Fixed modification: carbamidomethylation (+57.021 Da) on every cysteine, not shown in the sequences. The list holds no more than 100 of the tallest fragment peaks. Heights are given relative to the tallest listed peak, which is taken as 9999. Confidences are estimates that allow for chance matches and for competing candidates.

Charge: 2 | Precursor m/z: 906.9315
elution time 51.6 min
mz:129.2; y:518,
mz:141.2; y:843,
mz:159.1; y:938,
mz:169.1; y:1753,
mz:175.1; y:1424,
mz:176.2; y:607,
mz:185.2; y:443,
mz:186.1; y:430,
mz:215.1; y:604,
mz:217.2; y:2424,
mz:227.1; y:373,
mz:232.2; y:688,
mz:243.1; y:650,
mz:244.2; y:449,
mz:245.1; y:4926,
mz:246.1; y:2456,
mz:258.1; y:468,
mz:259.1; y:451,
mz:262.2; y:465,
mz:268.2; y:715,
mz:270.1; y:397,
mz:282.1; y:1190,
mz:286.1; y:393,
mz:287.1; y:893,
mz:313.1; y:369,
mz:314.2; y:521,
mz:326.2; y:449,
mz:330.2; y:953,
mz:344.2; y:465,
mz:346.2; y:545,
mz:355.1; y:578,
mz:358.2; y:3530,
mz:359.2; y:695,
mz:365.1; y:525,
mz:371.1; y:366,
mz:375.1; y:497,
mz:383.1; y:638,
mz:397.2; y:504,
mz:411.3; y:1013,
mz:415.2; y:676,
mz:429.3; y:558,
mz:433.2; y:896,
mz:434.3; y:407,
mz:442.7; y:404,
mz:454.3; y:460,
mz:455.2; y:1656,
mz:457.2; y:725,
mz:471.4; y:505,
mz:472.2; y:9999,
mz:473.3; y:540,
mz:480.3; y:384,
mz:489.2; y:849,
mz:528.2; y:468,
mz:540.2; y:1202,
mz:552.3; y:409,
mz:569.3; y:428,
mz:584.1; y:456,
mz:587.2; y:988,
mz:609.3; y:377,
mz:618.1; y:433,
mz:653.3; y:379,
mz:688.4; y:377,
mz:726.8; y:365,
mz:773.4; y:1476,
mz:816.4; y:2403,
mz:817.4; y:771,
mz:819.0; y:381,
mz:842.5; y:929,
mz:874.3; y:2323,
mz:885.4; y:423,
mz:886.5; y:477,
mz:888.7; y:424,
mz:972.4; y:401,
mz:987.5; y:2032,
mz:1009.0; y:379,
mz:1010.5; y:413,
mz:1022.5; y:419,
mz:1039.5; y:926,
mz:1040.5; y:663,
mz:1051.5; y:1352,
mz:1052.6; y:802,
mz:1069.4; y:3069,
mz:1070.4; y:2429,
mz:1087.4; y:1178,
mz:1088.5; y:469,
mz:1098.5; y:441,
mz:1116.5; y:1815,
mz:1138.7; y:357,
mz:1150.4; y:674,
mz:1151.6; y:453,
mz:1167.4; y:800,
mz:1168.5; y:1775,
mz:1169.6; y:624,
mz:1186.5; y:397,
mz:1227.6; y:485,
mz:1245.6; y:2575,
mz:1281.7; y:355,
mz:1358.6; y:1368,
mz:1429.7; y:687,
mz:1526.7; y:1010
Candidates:
#1 TGQPALEELTGEDPEAR (99%)
Molecular formula: C75H121N21O31 | Monoisotopic mass: 1811.8537 Da | Error: -2.9 ppm | Share of listed intensity explained: 43% | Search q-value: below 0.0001 | From protein: Neuron navigator 2 (NAV2, Q8IVL1) | Location: 729-745 | Species: Homo sapiens | Measured neutral mass: 1811.848 Da | Stretches of unproven order: T1-G2, G11-E12
Fragment matches: 141.2 [b2-H2O] | 159.1 [b2] | 175.1 [y1] | 246.1 [y2] | 270.1 [b3-NH3] | 287.1 [b3] | 358.2 [y3-NH3] | 359.2 [y3-NH3+i] | 375.1 [y3] | 454.3 [y4-H2O] | 455.2 [b5] | 472.2 [y4] | 473.3 [y4+i] | 540.2 [a6] | 569.3 [y5-H2O] | 587.2 [y5] | 773.4 [y7] | 874.3 [y8] | 987.5 [y9] | 1022.5 [b10-H2O] | 1040.5 [b10] | 1098.5 [y10-H2O] | 1116.5 [y10] | 1227.6 [y11-H2O] | 1245.6 [y11] | 1358.6 [y12] | 1429.7 [y13] | 1526.7 [y14]

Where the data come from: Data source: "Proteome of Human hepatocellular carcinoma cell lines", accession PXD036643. The sample was prepared from Homo sapiens. The sample: run type: fraction series; strain: HCCLM3; material: cultured cells; health: hepatocellular carcinoma; medium: DMEM with 10% fetal bovine serum; extract: whole-cell lysate tryptic peptides, high-pH reversed-phase fractionated; fraction: 1. Enzyme used for proteolysis: trypsin. How were the spectra acquired? On Q Exactive HF, using HCD. The fragment scans are low resolution (about ±0.5 m/z).